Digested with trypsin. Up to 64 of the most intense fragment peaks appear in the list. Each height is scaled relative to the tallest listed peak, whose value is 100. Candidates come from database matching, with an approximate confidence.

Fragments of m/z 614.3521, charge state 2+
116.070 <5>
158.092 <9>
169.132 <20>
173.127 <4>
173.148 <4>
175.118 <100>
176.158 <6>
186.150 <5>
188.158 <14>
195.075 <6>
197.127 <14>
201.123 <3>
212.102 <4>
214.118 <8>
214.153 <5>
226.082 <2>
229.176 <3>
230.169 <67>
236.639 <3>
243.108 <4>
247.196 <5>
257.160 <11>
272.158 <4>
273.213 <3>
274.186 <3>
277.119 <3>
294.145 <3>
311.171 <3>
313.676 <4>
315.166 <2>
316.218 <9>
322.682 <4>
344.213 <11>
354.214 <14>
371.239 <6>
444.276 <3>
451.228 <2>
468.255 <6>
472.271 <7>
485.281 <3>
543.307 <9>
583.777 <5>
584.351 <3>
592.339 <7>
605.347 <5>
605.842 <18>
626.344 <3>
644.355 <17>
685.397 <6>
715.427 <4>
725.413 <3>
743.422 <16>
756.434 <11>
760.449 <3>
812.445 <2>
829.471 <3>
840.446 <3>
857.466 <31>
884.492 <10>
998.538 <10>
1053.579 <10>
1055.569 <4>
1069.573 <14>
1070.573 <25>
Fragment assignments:
mz,ion
158.092,y1-NH3
169.132,int. PV-CO
173.127,int. TV-CO
175.118,y1
197.127,int. PV
201.123,int. TV
212.102,int. NP
214.118,int. VN
230.169,intact tag
257.160,y2-NH3
272.158,int. ATV
274.186,y2
311.171,int. VNP
315.166,int. TVN
316.218,a1
344.213,b1
354.214,y3-NH3
371.239,y3
444.276,a2
468.255,y4-NH3
472.271,b2
485.281,y4
543.307,b3
584.351,y5
605.347,p-H2O(2+)
605.842,p-NH3(2+)
626.344,b4-H2O
644.355,b4
685.397,y6
715.427,a5
725.413,b5-H2O
743.422,b5
756.434,y7
829.471,a6
840.446,b6-NH3
857.466,b6
884.492,y8
1053.579,b8
Possible peptides:
- [+229.1629]-NQATVNPVR (confident)
Mods: a TMT 6/10/11-plex tag on the N-terminus
Precursor error: -3.1 ppm
Matched intensity: 76%
Backbone bonds with an ion: 8 of 8
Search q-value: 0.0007